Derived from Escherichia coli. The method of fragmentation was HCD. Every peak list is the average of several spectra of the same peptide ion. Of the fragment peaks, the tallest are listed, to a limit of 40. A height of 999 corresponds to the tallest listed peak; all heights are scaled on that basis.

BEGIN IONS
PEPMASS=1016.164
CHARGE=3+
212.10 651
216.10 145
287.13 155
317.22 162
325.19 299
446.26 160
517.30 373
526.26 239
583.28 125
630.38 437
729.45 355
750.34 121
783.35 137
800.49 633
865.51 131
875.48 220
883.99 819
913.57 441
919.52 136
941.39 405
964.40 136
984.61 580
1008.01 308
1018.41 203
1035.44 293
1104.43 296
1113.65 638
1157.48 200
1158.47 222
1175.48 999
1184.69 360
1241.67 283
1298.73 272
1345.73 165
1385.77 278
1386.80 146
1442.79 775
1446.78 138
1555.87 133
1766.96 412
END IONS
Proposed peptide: MNT[+114.0429]AVGDEGGYAPNLGSNAEALAVIAEAVK (prob. 99%)
Chemical formula: C129H208N36O47S
Backbone bonds with an ion: 15 of 29
Order not shown by the fragments: M1-A12, P13-N14, A28-K30
Fragment annotation: y3 317.22; y4 446.26; y5 517.30; y6 630.38; y7 729.45; y8 800.49; y9 913.57; y10 984.61; y11 1113.65; y12 1184.69; y13 1298.73; y14 1385.77; y15 1442.79; y16 1555.87; y18 1766.96; y18 2+ 883.99; y18-NH3 2+ 875.48; PN internal 212.10; T[+114.0429]A internal 287.13; PNL internal 325.19; PNLGSN internal 583.28